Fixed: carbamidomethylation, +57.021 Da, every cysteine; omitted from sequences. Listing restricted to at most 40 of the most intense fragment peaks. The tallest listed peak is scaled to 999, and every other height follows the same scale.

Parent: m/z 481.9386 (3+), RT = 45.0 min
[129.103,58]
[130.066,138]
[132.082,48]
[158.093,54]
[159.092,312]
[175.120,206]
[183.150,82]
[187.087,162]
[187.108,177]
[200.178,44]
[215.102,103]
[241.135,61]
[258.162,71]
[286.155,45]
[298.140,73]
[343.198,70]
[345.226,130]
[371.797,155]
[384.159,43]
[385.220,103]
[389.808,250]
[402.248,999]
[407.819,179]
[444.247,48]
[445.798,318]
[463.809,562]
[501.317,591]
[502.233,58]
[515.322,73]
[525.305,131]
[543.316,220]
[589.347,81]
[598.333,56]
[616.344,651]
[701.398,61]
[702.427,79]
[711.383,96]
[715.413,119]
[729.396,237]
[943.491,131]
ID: KVDTVWVN(deam)VGGLR
Confidence: 0.99
Other possibilities: none in contention
Mods: deamidation on N8 | Error: +4.0 ppm | Share of listed intensity explained: 67% | Cleavages seen: 9 of 12 | Source protein: tRNA (guanine(6)-N(2))-methyltransferase THUMP3 (THUMPD3, Q9BV44) | Species: Homo sapiens | Measured neutral mass: 1442.794 Da
Annotation:
158.093	y1-17
159.092	imm(W)
175.120	y1
187.108	VD-28 internal
200.178	a2
215.102	VD internal
258.162	VW-28 internal
286.155	VW internal
343.198	b3
345.226	y3
385.220	y4-17
402.248	y4
444.247	b4
501.317	y5
502.233	DTVW internal
515.322	a5
525.305	b5-18
543.316	b5
616.344	y6
701.398	a6
711.383	b6-18
715.413	y7
729.396	b6
943.491	b8

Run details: Organism(s): Homo sapiens. Proteolysis: trypsin. Which fragmentation method? HCD.